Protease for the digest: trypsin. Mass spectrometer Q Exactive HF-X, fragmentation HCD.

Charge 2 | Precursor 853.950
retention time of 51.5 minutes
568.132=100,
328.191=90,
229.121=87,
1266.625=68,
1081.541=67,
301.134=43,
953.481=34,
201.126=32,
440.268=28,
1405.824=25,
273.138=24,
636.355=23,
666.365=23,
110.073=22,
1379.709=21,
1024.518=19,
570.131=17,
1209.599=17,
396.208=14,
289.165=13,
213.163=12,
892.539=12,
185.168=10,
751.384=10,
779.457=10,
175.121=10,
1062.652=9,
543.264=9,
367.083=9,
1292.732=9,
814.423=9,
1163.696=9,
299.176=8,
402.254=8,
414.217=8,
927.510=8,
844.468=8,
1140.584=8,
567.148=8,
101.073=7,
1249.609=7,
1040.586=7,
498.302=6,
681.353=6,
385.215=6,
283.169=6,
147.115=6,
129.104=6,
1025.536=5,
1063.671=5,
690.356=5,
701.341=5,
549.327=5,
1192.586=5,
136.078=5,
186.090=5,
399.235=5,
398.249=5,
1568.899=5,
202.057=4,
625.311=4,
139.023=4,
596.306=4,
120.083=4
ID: DIVLGQGATTDSFINR
Confidence in the match: 99%
Modifications: none; Formula: C73H119N21O26; Matched intensity: 53%; Bonds covered: 13 of 15; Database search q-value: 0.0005
Annotation: 175.121: y1 | 289.165: y2 | 402.254: y3 | 549.327: y4 | 636.355: y5 | 751.384: y6 | 953.481: y8 | 1024.518: y9 | 1081.541: y10 | 1209.599: y11 | 1266.625: y12 | 1379.709: y13 | 690.356: y13^2+ | 229.121: b2 | 328.191: b3 | 498.302: b5 | 681.353: y13-18^2+ | 201.126: a2 | 185.168: int IV-28 | 186.090: int GQ | 213.163: int IV | 299.176: int LGQ | 101.073: Q immonium | 120.083: F immonium
Probable co-eluting peptide: HYLETGILLPEPPAR [z=2] - 301.134: b2 | 414.217: b3 | 440.268: y4 | 543.264: b4 | 666.365: y6 | 779.457: y7 | 814.423: b7 | 892.539: y8 | 927.510: b8 | 1040.586: b9 | 1163.696: y11 | 1292.732: y12 | 1405.824: y13